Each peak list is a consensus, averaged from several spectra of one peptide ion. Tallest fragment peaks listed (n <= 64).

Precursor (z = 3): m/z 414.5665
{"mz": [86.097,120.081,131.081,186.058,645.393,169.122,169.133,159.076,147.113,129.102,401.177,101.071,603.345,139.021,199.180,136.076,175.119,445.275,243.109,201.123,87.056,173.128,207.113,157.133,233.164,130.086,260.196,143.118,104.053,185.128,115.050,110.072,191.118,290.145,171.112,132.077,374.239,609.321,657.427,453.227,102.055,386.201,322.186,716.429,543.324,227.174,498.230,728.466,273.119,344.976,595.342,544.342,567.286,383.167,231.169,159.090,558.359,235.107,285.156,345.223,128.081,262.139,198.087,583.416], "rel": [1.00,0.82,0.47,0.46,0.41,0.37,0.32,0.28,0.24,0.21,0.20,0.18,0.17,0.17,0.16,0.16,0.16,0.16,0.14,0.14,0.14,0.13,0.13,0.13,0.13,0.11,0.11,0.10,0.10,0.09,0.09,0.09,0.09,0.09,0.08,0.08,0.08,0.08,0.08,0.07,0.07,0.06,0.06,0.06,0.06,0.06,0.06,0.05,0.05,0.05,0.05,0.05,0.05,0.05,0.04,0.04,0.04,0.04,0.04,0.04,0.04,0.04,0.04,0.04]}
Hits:
- SAGGQPVSLANLK [almost certain, 99%]
Modified residues: none
Formula: C53H92N16O18
Backbone bonds with an ion: 10 of 12
Taxon: Escherichia coli
Residues the ladder does not order: S1-A2
Ions assigned:
| m/z | ion |
|---|---|
| 86.097 | imm. L/I |
| 131.081 | a2 |
| 645.393 | y6 |
| 159.076 | b2 |
| 147.113 | y1 |
| 129.102 | y1-H2O |
| 401.177 | b5 |
| 101.071 | imm. Q |
| 445.275 | y4 |
| 243.109 | int. GGQ |
| 87.056 | imm. N |
| 130.086 | y1-NH3 |
| 260.196 | y2 |
| 374.239 | y3 |
| 386.201 | int. SLAN |
| 498.230 | b6 |
| 273.119 | b4 |
| 383.167 | b5-H2O |
| 558.359 | y5 |
| 198.087 | b3-H2O |

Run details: In terms of species, the sample is from Escherichia coli. Spectra were acquired by HCD fragmentation.